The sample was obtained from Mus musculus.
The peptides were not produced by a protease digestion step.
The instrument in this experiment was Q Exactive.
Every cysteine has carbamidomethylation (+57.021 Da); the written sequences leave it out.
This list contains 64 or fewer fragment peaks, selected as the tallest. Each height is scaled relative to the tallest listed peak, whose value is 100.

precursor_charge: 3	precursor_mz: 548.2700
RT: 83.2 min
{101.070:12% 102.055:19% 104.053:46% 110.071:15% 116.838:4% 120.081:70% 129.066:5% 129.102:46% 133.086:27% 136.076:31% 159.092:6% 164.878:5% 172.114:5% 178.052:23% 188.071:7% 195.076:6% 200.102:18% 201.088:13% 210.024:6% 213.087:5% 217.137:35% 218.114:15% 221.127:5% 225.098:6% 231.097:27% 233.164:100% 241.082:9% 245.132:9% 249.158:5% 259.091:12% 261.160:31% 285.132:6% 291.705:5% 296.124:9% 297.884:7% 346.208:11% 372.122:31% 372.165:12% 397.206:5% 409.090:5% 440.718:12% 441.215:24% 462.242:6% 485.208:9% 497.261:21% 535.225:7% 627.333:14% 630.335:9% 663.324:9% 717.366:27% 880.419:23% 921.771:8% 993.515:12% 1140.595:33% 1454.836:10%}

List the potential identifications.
{"EEMLFIYSHFKQA": "99%"}

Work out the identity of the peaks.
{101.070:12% [imm Q] 102.055:19% [a1] 104.053:46% [imm M] 110.071:15% [imm H] 116.838:4% [n/a] 120.081:70% [imm F] 129.066:5% [n/a] 129.102:46% [n/a] 133.086:27% [n/a] 136.076:31% [imm Y] 159.092:6% [n/a] 164.878:5% [n/a] 172.114:5% [n/a] 178.052:23% [n/a] 188.071:7% [n/a] 195.076:6% [n/a] 200.102:18% [y2-H2O] 201.088:13% [y2-NH3] 210.024:6% [n/a] 213.087:5% [n/a] 217.137:35% [int. ML-CO] 218.114:15% [y2] 221.127:5% [n/a] 225.098:6% [int. SH] 231.097:27% [a2] 233.164:100% [int. LF-CO] 241.082:9% [b2-H2O] 245.132:9% [int. ML] 249.158:5% [n/a] 259.091:12% [b2] 261.160:31% [int. LF] 285.132:6% [int. HF] 291.705:5% [n/a] 296.124:9% [n/a] 297.884:7% [n/a] 346.208:11% [y3] 372.122:31% [b3-H2O] 372.165:12% [int. SHF] 397.206:5% [n/a] 409.090:5% [n/a] 440.718:12% [y7²⁺] 441.215:24% [n/a] 462.242:6% [y11³⁺] 485.208:9% [b4-H2O] 497.261:21% [y8²⁺] 535.225:7% [n/a] 627.333:14% [y10²⁺] 630.335:9% [y5] 663.324:9% [n/a] 717.366:27% [y6] 880.419:23% [n/a] 921.771:8% [n/a] 993.515:12% [y8] 1140.595:33% [n/a] 1454.836:10% [n/a]}